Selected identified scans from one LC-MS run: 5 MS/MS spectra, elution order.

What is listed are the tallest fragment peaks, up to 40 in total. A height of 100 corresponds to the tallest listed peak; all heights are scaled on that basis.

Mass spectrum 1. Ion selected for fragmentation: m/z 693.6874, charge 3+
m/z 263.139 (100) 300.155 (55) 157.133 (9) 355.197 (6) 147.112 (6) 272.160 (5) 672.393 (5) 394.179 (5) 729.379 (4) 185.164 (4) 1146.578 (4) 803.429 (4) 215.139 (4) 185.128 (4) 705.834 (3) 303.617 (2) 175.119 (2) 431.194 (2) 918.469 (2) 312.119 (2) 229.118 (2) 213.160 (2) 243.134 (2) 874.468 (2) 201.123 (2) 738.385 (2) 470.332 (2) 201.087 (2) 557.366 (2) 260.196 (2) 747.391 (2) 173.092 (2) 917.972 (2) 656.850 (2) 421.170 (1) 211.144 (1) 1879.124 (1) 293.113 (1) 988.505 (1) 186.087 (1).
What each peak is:
mz,ion
300.155,b3+
157.133,a2+
147.112,y1+
272.160,a3+
672.393,y6+
1146.578,y11+
803.429,y7+
185.128,b2+
874.468,y8+
470.332,y4+
557.366,y5+
260.196,y2+
421.170,YEQ internal
988.505,y9+
Likeliest peptide: AIDIYEQVGTNAMDSPLLK selected as M+1 90%

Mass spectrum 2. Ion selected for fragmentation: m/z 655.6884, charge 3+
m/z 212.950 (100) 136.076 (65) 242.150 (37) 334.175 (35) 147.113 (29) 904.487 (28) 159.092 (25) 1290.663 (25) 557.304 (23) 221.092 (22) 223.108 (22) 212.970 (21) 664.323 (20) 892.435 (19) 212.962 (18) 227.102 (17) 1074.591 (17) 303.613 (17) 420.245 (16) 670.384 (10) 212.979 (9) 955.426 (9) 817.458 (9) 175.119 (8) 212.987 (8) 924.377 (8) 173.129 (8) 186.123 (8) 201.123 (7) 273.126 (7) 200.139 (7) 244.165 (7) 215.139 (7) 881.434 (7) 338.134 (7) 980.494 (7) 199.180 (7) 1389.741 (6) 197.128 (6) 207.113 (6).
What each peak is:
mz,ion
136.076,Imm-Y
334.175,b3+
147.113,y1+
904.487,y8+
1290.663,y12+
557.304,y5+
221.092,b2+
1074.591,y10+
420.245,y4+
670.384,y6+
817.458,y7+
1389.741,y13+
Likeliest peptide: YGLLQVSEGLSFLHSSVK selected as M+1 90%

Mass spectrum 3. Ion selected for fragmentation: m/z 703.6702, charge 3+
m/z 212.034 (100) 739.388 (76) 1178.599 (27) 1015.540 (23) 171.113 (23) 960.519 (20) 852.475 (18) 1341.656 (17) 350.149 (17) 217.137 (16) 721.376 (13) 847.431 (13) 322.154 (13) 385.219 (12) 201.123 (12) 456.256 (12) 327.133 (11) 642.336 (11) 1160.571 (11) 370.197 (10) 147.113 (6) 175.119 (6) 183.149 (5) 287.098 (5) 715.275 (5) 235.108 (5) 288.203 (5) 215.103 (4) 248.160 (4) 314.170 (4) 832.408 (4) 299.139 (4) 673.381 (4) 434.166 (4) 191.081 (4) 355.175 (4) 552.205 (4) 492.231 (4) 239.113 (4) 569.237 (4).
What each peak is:
mz,ion
739.388,y6+
1178.599,y9+
1015.540,y8+
171.113,b2+
852.475,y7+
1341.656,y10+
721.376,y6-H2O+
385.219,y3+
456.256,y4+
327.133,YY internal
642.336,y5+
370.197,y6++
147.113,y1+
287.098,DGN internal
248.160,y2+
299.139,YY-CO internal
434.166,FDGN internal
355.175,PWA internal
239.113,HT internal
Likeliest peptide: AVFDGNYYYYLPWAHTK selected as M+1 90%

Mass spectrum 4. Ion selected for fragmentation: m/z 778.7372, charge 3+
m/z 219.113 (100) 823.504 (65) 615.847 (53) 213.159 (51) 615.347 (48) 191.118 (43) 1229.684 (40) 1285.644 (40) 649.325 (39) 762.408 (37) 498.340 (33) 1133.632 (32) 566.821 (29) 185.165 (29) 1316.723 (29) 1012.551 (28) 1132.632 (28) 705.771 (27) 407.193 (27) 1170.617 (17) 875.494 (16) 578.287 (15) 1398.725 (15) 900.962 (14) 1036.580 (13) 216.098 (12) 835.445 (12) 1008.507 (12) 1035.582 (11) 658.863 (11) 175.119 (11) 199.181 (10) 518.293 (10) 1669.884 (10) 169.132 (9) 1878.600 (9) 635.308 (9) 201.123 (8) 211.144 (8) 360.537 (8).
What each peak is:
mz,ion
219.113,b2+
191.118,a2+
1285.644,y12+
649.325,y6+
762.408,y7+
1012.551,y9+
1170.617,y11+
875.494,y8+
578.287,y5+
1398.725,y13+
900.962,y17++
216.098,SQ internal
835.445,y16++
1008.507,y19++
175.119,y1+
1669.884,y16+
Likeliest peptide: FAVSQMSALLDSAHLLASSTQR selected as M+1 90%

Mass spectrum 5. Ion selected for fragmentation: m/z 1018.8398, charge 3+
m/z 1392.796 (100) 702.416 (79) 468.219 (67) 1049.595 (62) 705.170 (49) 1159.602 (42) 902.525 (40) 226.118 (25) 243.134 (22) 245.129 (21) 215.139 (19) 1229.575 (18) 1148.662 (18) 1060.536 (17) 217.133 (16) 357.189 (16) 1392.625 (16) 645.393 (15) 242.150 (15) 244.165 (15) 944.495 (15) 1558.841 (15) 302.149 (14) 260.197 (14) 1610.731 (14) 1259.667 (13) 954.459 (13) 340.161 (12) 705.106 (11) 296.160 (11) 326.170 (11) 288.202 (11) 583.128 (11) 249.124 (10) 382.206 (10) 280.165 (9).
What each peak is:
mz,ion
1392.796,y13+
702.416,y7+
468.219,PQNQ internal
1049.595,y10+
902.525,y9+
226.118,PQ internal
243.134,b2+
245.129,PF internal
215.139,a2+
1148.662,y11+
217.133,PF-CO internal
645.393,y6+
244.165,y4++
260.197,y2+
340.161,PQN internal
Likeliest peptide: LEDGTEFDSSLPQNQPFVFSLGTGQVIK selected as M+1 85%; else other 15%

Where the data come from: Organism(s): Homo sapiens. Sample conditions: strain: primary adipose-derived stem cells; medium: StemPro E8 serum- and albumin-free medium; time: 24 h preconditioning; method: nanoUPLC C18 reversed phase, Q Exactive Plus, positive mode, label-free. Protease: trypsin. Dissociation method: HCD.